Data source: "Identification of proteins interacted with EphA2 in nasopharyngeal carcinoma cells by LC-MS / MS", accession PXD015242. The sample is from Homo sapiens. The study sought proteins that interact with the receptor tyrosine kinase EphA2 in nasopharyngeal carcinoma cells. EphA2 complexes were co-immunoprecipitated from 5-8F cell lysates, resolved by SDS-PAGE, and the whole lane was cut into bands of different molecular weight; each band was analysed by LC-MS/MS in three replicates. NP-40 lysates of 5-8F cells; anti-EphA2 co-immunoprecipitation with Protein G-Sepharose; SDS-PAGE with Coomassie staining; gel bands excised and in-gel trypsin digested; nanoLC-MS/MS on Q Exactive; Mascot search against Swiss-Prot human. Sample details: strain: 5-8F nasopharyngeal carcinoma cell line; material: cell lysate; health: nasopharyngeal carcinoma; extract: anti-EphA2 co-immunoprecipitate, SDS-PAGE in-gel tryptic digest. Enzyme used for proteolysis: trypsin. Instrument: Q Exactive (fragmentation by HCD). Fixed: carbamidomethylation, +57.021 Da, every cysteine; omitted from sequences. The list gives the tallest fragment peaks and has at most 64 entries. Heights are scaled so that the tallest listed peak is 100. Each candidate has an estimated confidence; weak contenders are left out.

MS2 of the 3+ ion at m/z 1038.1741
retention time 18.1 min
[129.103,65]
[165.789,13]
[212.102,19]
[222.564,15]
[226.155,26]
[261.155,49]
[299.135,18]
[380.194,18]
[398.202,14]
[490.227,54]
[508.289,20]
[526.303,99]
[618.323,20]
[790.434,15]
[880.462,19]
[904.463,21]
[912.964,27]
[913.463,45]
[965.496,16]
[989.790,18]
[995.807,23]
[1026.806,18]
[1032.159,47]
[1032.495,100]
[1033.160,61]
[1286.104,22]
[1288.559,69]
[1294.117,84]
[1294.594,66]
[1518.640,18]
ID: KPNSVPQELAATTEKTEPNSQEDKNDGGK, 0.90
Modified residues: none
Intensity explained: 74%
Backbone bonds with an ion: 8 of 28
Source protein: LIM and calponin homology domains-containing protein 1 (LIMCH1, Q9UPQ0)
Protein positions: 618-646
Species: Homo sapiens
Observed mass: 3111.500 Da
Residues whose order the peaks leave open: K1-P2, N3-V5, P6-E8, L9-K15, T16-E17, P18-D23, N25-D26, G27-K29
Assignments: 129.103 is y1-H2O, 212.102 is int(PN), 226.155 is b2, 261.155 is y3, 299.135 is int(PNS), 398.202 is int(PNSV), 490.227 is y5, 508.289 is b5-H2O, 526.303 is b5, 618.323 is y6, 880.462 is b8, 904.463 is b17-NH3++, 912.964 is b17++, 913.463 is b17++ isotope, 1032.159 is p-H2O+++, 1032.495 is p-NH3+++, 1288.559 is y12, 1294.117 is y24++, 1518.640 is y14